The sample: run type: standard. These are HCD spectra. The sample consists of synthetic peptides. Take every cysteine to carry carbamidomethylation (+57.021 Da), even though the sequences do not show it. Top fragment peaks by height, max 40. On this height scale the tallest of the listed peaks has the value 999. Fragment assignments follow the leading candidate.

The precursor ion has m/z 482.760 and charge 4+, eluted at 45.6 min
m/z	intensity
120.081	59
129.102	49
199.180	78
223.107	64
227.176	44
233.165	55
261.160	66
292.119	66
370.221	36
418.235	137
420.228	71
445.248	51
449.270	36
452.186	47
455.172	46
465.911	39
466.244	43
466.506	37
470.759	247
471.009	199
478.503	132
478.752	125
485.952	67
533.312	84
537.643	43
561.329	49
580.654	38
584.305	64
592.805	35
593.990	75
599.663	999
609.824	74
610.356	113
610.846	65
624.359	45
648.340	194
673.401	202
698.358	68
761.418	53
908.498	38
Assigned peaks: imm(F) = 120.081, y1-18 = 129.102, internal FI-28 = 233.165, internal FI = 261.160, b5^2 = 292.119, y3 = 420.228, y11^3 = 449.270, internal GEHQ = 452.186, b4 = 455.172, b12^3 = 465.911, b12^3 13C = 466.244, precursor-17^4 = 478.503, precursor-17^4 13C = 478.752, y4 = 533.312, y13^3 = 537.643, y14^3 = 580.654, b10^2 = 584.305, y15^3 = 599.663, y5 = 648.340, y11^2 = 673.401, b12^2 = 698.358, y6 = 761.418, y7 = 908.498
Candidates, best first:
1) MGEHQPLKVFIDLCLK	0.99
Molecular formula: C87H142N22O23S2
Calculated monoisotopic mass: 1927.0060 Da
Precursor neutral mass: 1927.011 Da